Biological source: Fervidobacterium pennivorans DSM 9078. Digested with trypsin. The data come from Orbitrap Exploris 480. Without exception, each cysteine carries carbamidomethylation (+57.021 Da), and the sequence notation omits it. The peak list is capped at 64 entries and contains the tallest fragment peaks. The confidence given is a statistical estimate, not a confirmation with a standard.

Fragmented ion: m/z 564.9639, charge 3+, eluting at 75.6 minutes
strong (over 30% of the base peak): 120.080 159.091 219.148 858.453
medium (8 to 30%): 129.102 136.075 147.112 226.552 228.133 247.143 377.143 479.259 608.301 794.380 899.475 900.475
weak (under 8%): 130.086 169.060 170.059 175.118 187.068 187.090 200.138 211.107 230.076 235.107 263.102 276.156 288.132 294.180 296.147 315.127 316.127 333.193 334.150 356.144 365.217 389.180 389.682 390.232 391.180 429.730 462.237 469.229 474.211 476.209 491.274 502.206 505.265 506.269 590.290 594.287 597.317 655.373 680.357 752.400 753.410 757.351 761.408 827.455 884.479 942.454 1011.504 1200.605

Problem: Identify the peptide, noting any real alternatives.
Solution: FVVFDNIPEELKDK
Estimated probability: 0.99

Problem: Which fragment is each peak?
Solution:
Imm-F: 120.080
y1-H2O: 129.102
y1-NH3: 130.086
y1: 147.112
int. NI-CO: 200.138
a2: 219.148
int. NI: 228.133
int. DN: 230.076
int. FD-CO: 235.107
b2: 247.143
int. FD: 263.102
int. PEE: 356.144
int. FDN: 377.143
y3: 390.232
y7++: 429.730
int. IPEE: 469.229
int. VFDN: 476.209
b5-H2O: 590.290
int. PEELK: 597.317
b5: 608.301
y6: 761.408
y7: 858.453
y10: 1200.605

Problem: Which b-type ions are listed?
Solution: b2 and b5.